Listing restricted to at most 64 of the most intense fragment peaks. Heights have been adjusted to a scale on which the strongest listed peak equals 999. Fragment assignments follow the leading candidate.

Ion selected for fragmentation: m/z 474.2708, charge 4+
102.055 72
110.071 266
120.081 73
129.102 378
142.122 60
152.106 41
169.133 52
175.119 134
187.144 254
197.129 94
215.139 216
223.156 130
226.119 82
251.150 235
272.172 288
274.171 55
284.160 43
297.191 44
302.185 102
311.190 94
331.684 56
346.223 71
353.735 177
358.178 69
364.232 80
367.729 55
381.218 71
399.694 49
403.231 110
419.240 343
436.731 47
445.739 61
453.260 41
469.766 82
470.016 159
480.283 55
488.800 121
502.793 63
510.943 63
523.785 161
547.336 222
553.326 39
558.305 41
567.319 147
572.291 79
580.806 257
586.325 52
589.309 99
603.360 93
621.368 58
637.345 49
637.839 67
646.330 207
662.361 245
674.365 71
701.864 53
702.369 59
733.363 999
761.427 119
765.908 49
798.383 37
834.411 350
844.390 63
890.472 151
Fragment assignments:
* 102.055 = imm. E
* 110.071 = imm. H
* 120.081 = imm. F
* 175.119 = y1
* 223.156 = a2
* 251.150 = b2
* 272.172 = y2
* 274.171 = y4 2+
* 302.185 = b5-H2O 2+
* 311.190 = b5 2+
* 331.684 = y5 2+
* 346.223 = b3-H2O
* 364.232 = b3
* 367.729 = b6 2+
* 381.218 = y6 2+
* 419.240 = y3
* 436.731 = y7-H2O 2+
* 445.739 = y7 2+
* 453.260 = b8 2+
* 469.766 = prec-H2O 4+
* 470.016 = prec-NH3 4+
* 502.793 = b9 2+
* 510.943 = y13 3+
* 523.785 = y9 2+
* 547.336 = y4
* 558.305 = b10-H2O 2+
* 567.319 = b10 2+
* 572.291 = y10-NH3 2+
* 580.806 = y10 2+
* 603.360 = b5-H2O
* 621.368 = b5
* 637.345 = y11 2+
* 662.361 = y5
* 674.365 = b12 2+
* 701.864 = y12 2+
* 702.369 = y12 2+ isotope
* 761.427 = y6
* 765.908 = y13 2+
* 890.472 = y7
Best hit: HLLKEINGVEVDKFPR [99%]
Modifications: none
Elemental formula: C86H140N24O24
Mass error: +3.6 ppm
Intensity explained: 54%
Protein match: Aspartate--tRNA ligase (aspS, F0RAR2)
Species: Cellulophaga lytica
Measured neutral mass: 1893.054 Da
Residues whose order the peaks leave open: H1-L2
Apparently also in the isolation window: LTSGWIDR, charge 2, m/z 474.25; its peaks: b2 215.139, y3 403.231, y4 589.309, y5 646.330, y6 733.363, y7 834.411

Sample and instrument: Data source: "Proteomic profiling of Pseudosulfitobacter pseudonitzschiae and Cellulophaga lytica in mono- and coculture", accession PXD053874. Species listed for the study: Cellulophaga lytica and Pseudosulfitobacter pseudonitzschiae. Sample conditions: material: cells from agar colonies; medium: RMAR agar (1.2% agar). Proteins were digested with trypsin. Mass spectrometer: Orbitrap Exploris 480. Fragmentation method: HCD.